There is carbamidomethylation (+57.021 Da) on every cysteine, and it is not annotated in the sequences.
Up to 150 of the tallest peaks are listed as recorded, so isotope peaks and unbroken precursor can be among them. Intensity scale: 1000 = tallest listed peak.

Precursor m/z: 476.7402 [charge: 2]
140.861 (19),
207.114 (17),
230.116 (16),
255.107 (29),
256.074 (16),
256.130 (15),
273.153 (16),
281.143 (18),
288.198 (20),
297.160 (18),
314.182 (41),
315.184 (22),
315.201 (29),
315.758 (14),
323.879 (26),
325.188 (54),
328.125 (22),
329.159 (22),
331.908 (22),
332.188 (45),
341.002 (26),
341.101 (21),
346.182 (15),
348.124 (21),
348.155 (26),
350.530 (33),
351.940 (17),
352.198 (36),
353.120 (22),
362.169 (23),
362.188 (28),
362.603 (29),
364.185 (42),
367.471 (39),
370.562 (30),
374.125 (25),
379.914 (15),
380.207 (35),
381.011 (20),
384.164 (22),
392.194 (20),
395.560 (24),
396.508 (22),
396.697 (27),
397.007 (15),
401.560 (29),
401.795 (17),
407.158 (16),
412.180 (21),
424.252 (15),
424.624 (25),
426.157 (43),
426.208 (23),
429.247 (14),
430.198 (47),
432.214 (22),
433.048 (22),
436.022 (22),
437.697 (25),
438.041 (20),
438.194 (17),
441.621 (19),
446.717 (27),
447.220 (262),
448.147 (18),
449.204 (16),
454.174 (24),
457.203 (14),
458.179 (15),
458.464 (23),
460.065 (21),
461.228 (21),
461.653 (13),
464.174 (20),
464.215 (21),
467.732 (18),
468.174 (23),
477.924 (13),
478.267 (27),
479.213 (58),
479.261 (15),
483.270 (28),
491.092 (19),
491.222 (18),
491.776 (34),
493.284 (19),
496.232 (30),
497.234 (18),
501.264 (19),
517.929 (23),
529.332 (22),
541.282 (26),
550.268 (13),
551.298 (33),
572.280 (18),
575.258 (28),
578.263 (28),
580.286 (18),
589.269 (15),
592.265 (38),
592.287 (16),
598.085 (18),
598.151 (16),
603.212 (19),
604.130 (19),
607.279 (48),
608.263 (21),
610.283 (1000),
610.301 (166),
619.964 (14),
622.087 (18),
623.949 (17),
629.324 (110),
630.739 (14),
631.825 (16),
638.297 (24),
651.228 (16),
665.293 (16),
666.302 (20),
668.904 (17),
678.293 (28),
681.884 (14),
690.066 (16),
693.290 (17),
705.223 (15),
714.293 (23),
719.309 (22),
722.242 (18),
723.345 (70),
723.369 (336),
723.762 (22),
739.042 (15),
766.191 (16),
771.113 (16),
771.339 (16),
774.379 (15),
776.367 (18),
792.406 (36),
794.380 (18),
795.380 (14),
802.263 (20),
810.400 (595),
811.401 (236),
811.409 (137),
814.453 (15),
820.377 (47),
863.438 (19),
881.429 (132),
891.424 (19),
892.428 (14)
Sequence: AASLYDQGK [high, 99%]
Chemical formula: C41H65N11O15; Explained intensity: 49%; Bond coverage: 5 of 8; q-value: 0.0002; Protein match: Acyl-CoA dehydrogenase (CCNA_02413, A0A0H3CC12); Residues: 305-313; Organism: Caulobacter vibrioides; Residues whose order the peaks leave open: D6-K9
Identified fragments: b3 = 230.116; y3-H2O = 314.182; b4-H2O = 325.188; y6++ = 362.188; int. SLY = 364.185; y7-H2O++ = 396.697; int. YDQ = 407.158; y4-NH3 = 430.198; y8-H2O++ = 432.214; y4 = 447.220; p-H2O++ = 467.732; int. SLYD = 479.213; y5 = 610.283; y6 = 723.369; y7 = 810.400; y7 13C = 811.401; y7 13C = 811.409; y8 = 881.429

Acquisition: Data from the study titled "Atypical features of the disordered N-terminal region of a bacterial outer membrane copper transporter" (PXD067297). The sample originates from Caulobacter vibrioides NA1000. Experimental condition: strain: NA1000; medium: PYE. The proteins had been digested by trypsin. Instrument used: timsTOF Pro.